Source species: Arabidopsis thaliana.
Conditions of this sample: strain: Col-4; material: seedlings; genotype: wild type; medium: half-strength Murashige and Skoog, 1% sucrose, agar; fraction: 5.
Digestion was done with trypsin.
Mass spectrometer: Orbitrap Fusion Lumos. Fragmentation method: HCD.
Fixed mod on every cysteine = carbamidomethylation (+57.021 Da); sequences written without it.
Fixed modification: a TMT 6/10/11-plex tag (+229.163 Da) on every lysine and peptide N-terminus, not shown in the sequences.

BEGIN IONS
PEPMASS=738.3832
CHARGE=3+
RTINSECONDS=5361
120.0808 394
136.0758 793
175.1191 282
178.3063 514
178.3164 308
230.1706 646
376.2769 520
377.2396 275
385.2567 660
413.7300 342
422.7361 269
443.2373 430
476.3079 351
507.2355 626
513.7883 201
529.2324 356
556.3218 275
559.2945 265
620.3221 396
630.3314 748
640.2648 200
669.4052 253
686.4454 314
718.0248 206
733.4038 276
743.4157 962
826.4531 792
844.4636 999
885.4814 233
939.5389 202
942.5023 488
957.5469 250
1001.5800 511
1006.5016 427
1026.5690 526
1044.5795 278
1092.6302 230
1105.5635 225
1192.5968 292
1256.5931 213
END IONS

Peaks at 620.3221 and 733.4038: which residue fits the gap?
It works out to 113.0817, which fits leucine or isoleucine (L/I) (residue mass 113.0841).

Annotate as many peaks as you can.
175.1191 -> y1, 507.2355 -> y4, 620.3221 -> y5, 733.4038 -> y6, 1006.5016 -> y9, 1256.5931 -> y11, 559.2945 -> b3, 630.3314 -> b4, 743.4157 -> b5, 844.4636 -> b6, 957.5469 -> b7, 1044.5795 -> b8, 443.2373 -> y4-CH4SO, 556.3218 -> y5-CH4SO, 669.4052 -> y6-CH4SO, 885.4814 -> y8-CH4SO, 942.5023 -> y9-CH4SO, 1105.5635 -> y10-CH4SO, 1192.5968 -> y11-CH4SO, 826.4531 -> b6-H2O, 939.5389 -> b7-H2O, 1026.5690 -> b8-H2O, 136.0758 -> immonium Y, 230.1706 -> intact tag

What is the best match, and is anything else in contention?
AEEALTISYGSELIGM[Oxidation]QR - confident, 99%

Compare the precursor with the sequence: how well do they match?
The calculated m/z equals 738.3822; accordingly, the error equals +1.3 ppm.

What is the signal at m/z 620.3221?
It is y5 at m/z 620.3221: the last 5 residues (IGMQR), charge 1+.